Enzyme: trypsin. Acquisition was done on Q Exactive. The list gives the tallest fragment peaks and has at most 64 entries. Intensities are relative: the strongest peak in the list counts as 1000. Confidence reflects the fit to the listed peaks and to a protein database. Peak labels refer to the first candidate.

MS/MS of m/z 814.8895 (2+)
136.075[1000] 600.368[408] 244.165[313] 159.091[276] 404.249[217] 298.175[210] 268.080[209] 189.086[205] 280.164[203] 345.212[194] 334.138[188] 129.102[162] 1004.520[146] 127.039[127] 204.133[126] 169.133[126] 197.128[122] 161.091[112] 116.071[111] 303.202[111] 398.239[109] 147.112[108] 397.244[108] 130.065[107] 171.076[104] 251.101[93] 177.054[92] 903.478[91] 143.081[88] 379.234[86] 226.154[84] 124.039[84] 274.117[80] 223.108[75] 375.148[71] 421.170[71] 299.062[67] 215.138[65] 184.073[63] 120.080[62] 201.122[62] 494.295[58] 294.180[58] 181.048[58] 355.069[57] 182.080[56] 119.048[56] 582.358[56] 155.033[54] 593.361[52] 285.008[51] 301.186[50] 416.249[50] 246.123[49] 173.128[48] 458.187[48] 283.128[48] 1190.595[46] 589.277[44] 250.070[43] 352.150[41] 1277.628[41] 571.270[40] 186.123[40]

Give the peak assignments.
129.102 y1-H2O; 136.075 immonium Y; 147.112 y1; 159.091 immonium W; 161.091 a2; 171.076 b2-H2O; 189.086 b2; 223.108 int YS-CO; 226.154 y2-H2O; 244.165 y2; 246.123 int SW-CO; 251.101 int YS; 274.117 int SW; 334.138 b3-H2O; 345.212 y3; 352.150 b3; 375.148 int STDA; 398.239 y4-H2O; 416.249 y4; 421.170 b4-H2O; 582.358 y6-H2O; 600.368 y6; 903.478 y9; 1004.520 y10; 1190.595 y11; 1277.628 y12

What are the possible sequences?
STYSWTSTDALATPK
Match probability: 99%

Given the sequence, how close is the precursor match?
A theoretical m/z of 814.8938 puts the error at -5.2 ppm.

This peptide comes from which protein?
Alpha-L-arabinofuranosidase axhA (axhA, P79019), residues 32 to 46; it is shared, with other genes numbering 1.

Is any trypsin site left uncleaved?
Missed cleavages: none.